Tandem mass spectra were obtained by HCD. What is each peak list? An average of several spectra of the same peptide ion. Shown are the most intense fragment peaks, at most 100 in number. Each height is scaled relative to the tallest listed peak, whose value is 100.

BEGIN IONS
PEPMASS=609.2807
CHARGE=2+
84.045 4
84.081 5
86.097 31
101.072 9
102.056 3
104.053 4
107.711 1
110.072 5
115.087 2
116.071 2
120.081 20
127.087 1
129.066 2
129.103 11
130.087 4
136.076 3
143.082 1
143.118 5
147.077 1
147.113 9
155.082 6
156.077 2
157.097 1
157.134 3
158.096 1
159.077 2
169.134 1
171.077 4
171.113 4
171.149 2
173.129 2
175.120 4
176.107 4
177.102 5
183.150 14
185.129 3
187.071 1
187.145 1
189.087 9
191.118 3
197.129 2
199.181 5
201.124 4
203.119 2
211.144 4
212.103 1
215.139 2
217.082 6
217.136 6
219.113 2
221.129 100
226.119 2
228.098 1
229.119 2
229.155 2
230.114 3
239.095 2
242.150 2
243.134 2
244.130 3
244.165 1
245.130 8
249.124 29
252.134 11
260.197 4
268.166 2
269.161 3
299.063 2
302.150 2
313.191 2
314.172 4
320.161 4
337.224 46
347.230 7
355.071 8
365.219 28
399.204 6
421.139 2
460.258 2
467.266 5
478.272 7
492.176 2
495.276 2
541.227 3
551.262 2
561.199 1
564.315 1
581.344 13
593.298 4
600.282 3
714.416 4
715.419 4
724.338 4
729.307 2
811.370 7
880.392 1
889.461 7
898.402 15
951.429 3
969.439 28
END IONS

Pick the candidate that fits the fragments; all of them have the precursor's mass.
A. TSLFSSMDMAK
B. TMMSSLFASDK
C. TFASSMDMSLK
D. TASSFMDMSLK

Which one? C, TFASSMDMSLK.

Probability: 99%
What each peak is: K-NH3 immonium at 84.08, L/I immonium at 86.10, M immonium at 104.05, F immonium at 120.08, y1-H2O at 129.10, y1-NH3 at 130.09, y1 at 147.11, internal-AS at 159.08, internal-SL-CO at 173.13, internal-FA-CO at 191.12, internal-SL at 201.12, internal-FA at 219.11, a2 at 221.13, b2 at 249.12, y2 at 260.20, b3-H2O at 302.15, b3 at 320.16, y3 at 347.23, internal-SSMD at 421.14, y4-H2O at 460.26, y4 at 478.27, y5 at 593.30, parent-H2O²⁺ at 600.28, y6 at 724.34, y7 at 811.37, y8-H2O at 880.39, y8 at 898.40, y9-H2O at 951.43, y9 at 969.44